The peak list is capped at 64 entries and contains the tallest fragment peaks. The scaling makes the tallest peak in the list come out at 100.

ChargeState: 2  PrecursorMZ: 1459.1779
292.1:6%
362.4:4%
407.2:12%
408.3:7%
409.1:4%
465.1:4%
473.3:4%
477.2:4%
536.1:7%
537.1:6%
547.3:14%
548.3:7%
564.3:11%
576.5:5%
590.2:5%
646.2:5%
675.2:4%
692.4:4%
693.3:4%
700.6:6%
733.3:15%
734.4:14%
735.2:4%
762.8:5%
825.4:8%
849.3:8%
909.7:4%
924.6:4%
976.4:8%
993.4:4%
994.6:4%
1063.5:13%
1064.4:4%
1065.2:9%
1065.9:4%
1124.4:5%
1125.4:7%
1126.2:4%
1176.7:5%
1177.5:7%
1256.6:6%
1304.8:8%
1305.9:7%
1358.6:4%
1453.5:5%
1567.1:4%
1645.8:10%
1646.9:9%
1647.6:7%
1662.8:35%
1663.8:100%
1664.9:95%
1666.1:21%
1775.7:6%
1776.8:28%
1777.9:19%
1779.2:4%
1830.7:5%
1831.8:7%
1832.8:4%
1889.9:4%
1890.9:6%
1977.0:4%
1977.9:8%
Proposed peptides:
1. YQDEYGVSSIIPNFQISQDSVGNSNR | probable, 90%
PTMs: none; Monoisotopic mass: 2916.3526 Da; Error: -3.9 ppm; Share of listed intensity explained: 26%; Bonds covered: 11 of 25; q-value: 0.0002; Organism: Homo sapiens; Precursor neutral mass: 2916.341 Da; Residues whose order the peaks leave open: Y1-Q2, Y5-I10, P12-Q15, Q18-D19, G22-R26
Labelled peaks: {"y15": 1662.8, "y7": 733.3, "y5": 547.3, "y10": 1063.5, "b3": 407.2, "y15-NH3": 1645.8, "y15-NH3 isotope": 1646.9, "y9": 976.4, "y12 or y24-H2O++": 1304.8, "b4": 536.1, "b10-NH3": 1125.4, "y16": 1775.7, "b2": 292.1, "y11": 1176.7, "y6": 646.2, "b10-H2O": 1124.4, "y4-NH3": 473.3, "y10 isotope": 1064.4}

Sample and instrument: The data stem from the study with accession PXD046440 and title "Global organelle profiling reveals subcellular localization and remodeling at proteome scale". Organisms in this study: Homo sapiens and Human coronavirus OC43. Sample details: strain: HEK293; material: cells. Proteins were subjected to digestion with trypsin. Measured on Orbitrap Fusion Lumos (HCD). Fragments were measured at unit resolution, so match them within 0.5 m/z.